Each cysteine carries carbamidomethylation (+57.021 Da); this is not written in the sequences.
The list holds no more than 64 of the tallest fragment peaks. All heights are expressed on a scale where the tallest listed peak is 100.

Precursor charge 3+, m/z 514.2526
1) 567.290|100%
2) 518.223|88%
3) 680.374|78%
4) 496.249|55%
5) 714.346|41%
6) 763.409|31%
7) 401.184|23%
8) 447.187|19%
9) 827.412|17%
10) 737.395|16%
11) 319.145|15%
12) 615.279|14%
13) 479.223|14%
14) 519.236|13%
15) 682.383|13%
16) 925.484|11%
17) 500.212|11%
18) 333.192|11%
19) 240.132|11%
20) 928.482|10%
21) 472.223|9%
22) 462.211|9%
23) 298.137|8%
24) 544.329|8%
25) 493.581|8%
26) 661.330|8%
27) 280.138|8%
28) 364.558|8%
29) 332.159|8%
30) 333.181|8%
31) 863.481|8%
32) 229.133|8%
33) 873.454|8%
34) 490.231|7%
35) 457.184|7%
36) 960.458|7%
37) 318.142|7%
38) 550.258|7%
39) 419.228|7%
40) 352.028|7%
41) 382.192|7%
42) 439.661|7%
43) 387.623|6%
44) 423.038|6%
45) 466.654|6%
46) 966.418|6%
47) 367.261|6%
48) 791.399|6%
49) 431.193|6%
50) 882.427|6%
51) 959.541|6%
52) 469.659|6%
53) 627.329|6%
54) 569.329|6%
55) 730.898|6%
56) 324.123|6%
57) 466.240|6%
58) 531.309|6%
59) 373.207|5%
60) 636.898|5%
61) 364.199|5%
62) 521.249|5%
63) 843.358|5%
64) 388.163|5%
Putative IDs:
* PGYEAPVM[Oxidation]LAYSAR (confidence 99%)
Mods: oxidation on M8
Monoisotopic mass: 1539.7392 Da
Matched intensity: 59%
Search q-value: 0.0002
Protein match: Glutamine synthetase (glnA, P0A9C7)
Protein positions: 325-338
Species: Escherichia coli
Measured neutral mass: 1539.736 Da
Specificity: one end was not made by the enzyme
Annotation: y2-NH3 229.133, internal EAP 298.137, b3 318.142, y3 333.192, b4 447.187, y4-NH3 479.223, a5 490.231, y4 496.249, b5-H2O 500.212, b5 518.223, y5-NH3 550.258, y5 567.290, b6 615.279, y6 680.374, b7 714.346, y7-CH4SO 763.409, y7 827.412, b8-H2O 843.358

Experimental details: The study's record names Saccharomyces cerevisiae and Escherichia coli str. K-12 substr. W3110. Conditions of this sample: extract: newly synthesised protein eluate (amino acid-blocked streptavidin beads). Proteolytic enzyme: trypsin. Mass spectrometer used: Bruker Daltonics timsTOF series.